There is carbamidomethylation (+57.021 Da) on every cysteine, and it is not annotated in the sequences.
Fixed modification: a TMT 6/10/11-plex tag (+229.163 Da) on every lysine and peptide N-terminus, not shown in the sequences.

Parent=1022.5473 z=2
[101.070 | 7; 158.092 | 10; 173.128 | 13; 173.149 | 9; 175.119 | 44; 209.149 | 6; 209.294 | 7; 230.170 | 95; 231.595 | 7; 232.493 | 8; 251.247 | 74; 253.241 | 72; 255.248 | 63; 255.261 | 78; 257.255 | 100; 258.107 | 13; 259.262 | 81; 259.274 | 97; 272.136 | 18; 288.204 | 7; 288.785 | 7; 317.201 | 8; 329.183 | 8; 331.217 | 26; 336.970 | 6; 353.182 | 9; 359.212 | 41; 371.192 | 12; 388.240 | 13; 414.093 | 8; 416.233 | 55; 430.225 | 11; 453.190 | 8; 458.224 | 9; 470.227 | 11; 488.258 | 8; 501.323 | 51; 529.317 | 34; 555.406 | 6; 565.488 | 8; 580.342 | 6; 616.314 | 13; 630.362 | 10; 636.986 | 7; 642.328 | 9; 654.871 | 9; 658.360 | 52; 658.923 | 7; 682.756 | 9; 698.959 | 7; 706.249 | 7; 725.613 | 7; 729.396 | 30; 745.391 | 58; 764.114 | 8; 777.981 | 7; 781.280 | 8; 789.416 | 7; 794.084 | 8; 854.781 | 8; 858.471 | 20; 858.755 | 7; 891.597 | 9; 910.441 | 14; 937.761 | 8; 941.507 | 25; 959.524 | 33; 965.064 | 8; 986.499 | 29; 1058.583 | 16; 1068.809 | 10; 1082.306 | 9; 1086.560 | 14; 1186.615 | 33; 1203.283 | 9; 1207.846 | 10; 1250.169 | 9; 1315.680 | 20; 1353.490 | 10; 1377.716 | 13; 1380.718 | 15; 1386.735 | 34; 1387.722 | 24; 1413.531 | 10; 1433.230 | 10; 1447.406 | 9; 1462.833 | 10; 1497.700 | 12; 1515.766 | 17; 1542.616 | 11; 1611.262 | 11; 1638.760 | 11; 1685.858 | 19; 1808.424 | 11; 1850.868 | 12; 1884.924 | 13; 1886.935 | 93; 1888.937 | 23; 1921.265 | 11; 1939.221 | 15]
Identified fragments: y1 +R = 175.119, y4 +QAN = 488.258, y5 +Q = 616.314, y6 +L = 729.396, y8 +QE = 986.499, y10 +TV = 1186.615, y12 +SL = 1386.735, y13 +E = 1515.766, b1 +E = 359.212, b2 +G = 416.233, b3 +I = 529.317, b4 +E = 658.360, b5 +S = 745.391, b6 +L = 858.471, b7 +T = 959.524, b8 +V = 1058.583, b10 +QE = 1315.680, y1-NH3 = 158.092, y2-NH3 = 272.136, b7-H2O = 941.507, a1 = 331.217, a2 = 388.240, a3 = 501.323, a4 = 630.362, internal TVQ = 329.183, internal QEL-H2O = 353.182, internal QEL = 371.192, internal TVQE = 458.224, imm(Q) = 101.070, tag ion = 230.170
Peptide candidates:
1. EGIESLTVQELQQANR, high, 99%
Modified residues: only the fixed ones | Chemical formula: C83[13C]4H147N24[15N]O31 | Theoretical neutral mass: 2043.0799 Da | Mass error: +0.1 ppm | Matched intensity: 40% | Bond coverage: 12 of 15 | From protein: Mitochondrial proton/calcium exchanger protein (MGAL_10B055056, A0A8B6GYG8) | Precursor neutral mass: 2043.080 Da

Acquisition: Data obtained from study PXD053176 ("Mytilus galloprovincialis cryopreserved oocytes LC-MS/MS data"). The sample was taken from Mytilus galloprovincialis. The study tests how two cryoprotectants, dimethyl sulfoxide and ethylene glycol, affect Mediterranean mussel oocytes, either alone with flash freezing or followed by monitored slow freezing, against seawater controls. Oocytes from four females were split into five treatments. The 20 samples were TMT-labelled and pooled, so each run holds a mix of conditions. Recorded for this sample: material: oocytes; multiplexed conditions: seawater control, DMSO 1.5 M, ethylene glycol 1.5 M, each cryoprotectant with flash freezing or monitored slow freezing; fraction: 3. Protease for the digest: trypsin. Measured on LTQ Orbitrap Elite.